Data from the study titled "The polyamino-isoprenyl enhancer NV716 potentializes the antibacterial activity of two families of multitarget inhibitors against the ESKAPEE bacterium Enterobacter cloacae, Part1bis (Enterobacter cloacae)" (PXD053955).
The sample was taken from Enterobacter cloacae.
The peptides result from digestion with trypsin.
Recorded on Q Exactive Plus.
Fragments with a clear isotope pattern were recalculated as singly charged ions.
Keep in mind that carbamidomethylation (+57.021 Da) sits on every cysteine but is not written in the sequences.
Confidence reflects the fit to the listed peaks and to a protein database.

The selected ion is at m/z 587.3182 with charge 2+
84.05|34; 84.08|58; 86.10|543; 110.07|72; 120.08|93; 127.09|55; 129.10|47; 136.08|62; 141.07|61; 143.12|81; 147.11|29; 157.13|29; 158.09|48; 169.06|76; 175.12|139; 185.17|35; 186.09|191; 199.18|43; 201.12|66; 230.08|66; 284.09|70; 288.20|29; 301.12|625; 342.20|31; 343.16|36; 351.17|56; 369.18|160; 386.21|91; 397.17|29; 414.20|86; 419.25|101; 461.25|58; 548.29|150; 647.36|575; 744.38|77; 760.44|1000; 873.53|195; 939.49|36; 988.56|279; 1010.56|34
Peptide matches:
* ANDIIVEMLR (99%)
Modifications: none
Molecular formula: C50H88N14O16S
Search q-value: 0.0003
Taxon: Enterobacter cloacae
Order taken from the database: A1-N2
Peak assignments: 175.12 y(1); 288.20 y(2); 419.25 y(3); 548.29 y(4); 647.36 y(5); 760.44 y(6); 873.53 y(7); 988.56 y(8); 186.09 b(2); 301.12 b(3); 414.20 b(4); 169.06 b(2)-NH3; 284.09 b(3)-NH3; 397.17 b(4)-NH3; 158.09 a(2); 386.21 a(4); 230.08 int ND; 342.20 int DII; 343.16 int NDI; 84.05 Imm-E-H2O; 86.10 Imm-L/I